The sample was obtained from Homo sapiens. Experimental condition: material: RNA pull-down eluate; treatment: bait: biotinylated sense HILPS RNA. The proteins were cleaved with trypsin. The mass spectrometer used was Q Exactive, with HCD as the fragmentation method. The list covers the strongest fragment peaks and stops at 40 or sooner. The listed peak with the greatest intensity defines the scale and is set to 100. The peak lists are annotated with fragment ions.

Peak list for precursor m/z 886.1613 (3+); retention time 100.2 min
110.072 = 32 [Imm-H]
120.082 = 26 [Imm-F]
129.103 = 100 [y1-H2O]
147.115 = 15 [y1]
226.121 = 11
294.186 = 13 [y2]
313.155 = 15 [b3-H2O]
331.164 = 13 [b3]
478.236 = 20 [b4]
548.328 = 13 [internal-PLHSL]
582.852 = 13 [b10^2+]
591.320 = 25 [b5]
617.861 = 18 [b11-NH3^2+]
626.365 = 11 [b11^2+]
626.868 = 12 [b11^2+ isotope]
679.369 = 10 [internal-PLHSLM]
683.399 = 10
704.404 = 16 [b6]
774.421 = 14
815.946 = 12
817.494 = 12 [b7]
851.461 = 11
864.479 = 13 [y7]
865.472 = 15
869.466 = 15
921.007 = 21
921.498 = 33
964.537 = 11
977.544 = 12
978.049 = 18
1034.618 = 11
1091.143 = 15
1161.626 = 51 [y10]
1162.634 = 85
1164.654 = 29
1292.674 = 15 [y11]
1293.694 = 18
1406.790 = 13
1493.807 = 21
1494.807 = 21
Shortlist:
#1 SDKFLIIPLHSLMPTVNQTQVFK (confidence 99%)
Precursor error: +6.1 ppm
Matched intensity: 53%
Bonds covered: 12 of 22
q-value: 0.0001